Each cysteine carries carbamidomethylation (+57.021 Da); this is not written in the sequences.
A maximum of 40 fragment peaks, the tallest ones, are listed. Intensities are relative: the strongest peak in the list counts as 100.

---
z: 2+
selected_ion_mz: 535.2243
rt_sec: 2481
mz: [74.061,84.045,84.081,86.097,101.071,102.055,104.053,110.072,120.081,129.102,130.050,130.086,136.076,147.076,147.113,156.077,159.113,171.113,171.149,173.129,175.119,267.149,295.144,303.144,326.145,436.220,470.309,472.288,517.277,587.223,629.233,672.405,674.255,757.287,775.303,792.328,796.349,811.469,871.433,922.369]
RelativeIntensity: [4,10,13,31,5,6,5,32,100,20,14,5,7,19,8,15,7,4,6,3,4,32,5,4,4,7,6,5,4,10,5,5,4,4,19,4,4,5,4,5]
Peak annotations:
- y1, 147.076
- y5, 587.223
- y6, 674.255
- y7, 775.303
- y8, 922.369
- b2, 295.144
- b7, 792.328
- y1-NH3, 130.050
- y7-H2O, 757.287
- a2, 267.149
- internal TSH, 326.145
- imm T, 74.061
- imm Q-NH3, 84.045
- imm Q, 101.071
- imm M, 104.053
- imm H, 110.072
- imm F, 120.081
Peptide: FFTSHN[+0.9840]GMQ (confident, 99%)
PTMs: deamidation on N6 | Chemical formula: C47H64N12O15S | Monoisotopic mass: 1068.4335 Da | Bonds covered: 6 of 8 | Taxon: Homo sapiens

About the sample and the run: The sample was obtained from Homo sapiens. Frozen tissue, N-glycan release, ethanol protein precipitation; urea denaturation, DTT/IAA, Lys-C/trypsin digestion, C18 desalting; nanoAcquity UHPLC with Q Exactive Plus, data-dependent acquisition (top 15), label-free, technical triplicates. Conditions of this sample: material: lung tissue; clinical group: adjacent non-malignant lung tissue; method: nanoLC-MS/MS, Q Exactive Plus, data-dependent, label-free. Fragmentation used: HCD.